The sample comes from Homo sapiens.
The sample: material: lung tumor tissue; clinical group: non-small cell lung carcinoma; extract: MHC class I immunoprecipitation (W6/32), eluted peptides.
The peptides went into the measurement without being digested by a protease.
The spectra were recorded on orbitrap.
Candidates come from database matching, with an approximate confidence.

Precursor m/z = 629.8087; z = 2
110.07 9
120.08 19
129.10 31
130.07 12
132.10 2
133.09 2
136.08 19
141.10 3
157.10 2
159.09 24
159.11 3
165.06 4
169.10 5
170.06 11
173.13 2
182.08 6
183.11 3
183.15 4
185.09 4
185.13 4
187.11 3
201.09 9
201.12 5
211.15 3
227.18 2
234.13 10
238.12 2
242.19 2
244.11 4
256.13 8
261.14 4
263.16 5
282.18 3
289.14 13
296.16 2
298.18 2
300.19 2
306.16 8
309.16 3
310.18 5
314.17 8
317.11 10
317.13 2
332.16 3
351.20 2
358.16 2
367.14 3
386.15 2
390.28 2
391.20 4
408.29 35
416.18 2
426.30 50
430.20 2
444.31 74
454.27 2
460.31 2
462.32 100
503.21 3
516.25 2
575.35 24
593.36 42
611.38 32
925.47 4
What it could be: {"WFSVSNDLKY": "very likely"}
Modifications: none | Explained intensity: 13% | Backbone bonds with an ion: 3 of 9 | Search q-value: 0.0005
Annotation: 120.08 [F immonium] | 136.08 [Y immonium] | 159.09 [W immonium] | 182.08 [y1] | 306.16 [a2] | 310.18 [y2] | 925.47 [y8]